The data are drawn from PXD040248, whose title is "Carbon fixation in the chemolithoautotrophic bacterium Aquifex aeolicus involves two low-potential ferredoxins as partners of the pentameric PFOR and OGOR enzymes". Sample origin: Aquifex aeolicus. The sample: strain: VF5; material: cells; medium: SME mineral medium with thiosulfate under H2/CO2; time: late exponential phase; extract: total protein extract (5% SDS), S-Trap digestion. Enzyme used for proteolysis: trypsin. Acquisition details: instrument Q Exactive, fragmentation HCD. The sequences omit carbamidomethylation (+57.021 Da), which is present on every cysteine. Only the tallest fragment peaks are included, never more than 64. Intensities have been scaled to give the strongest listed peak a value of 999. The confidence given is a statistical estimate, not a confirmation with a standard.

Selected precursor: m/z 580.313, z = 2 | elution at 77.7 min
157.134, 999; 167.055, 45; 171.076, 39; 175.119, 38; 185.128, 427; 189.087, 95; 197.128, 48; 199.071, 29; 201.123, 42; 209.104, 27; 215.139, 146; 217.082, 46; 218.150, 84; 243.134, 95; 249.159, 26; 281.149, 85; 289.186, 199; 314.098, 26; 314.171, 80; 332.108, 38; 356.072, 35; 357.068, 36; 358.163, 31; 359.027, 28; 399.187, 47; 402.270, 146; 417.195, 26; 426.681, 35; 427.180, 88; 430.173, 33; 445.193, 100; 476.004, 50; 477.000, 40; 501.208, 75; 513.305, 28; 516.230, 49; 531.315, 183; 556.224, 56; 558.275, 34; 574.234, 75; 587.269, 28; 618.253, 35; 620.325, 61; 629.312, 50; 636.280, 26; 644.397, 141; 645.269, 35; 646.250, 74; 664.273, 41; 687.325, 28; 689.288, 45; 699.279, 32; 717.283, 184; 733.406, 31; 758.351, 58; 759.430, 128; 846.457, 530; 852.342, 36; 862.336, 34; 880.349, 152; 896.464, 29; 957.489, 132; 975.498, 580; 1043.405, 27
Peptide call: ALESDIEIAAK
Conf.: firm, 99%
Chemical formula: C50H86N12O19
Calculated monoisotopic mass: 1158.6132 Da
Explained intensity: 71%
Bonds covered: 8 of 10
From protein: 2-isopropylmalate synthase (leuA, O67862)
Organism: Aquifex aeolicus
Measured neutral mass: 1158.611 Da
Order not shown by the fragments: A1-L2, A10-K11
Explained peaks:
157.134 a2
185.128 b2
189.087 int. ES-CO
199.071 int. ES-H2O
201.123 y2-NH3
215.139 int. LE-CO
217.082 int. ES
218.150 y2
243.134 int. LE
289.186 y3
314.098 int. ESD-H2O
314.171 b3
332.108 int. ESD
358.163 int. DIE
402.270 y4
445.193 int. LESD
513.305 y5-H2O
516.230 b5
531.315 y5
629.312 b6
644.397 y6
758.351 b7
759.430 y7
846.457 y8
957.489 y9-H2O
975.498 y9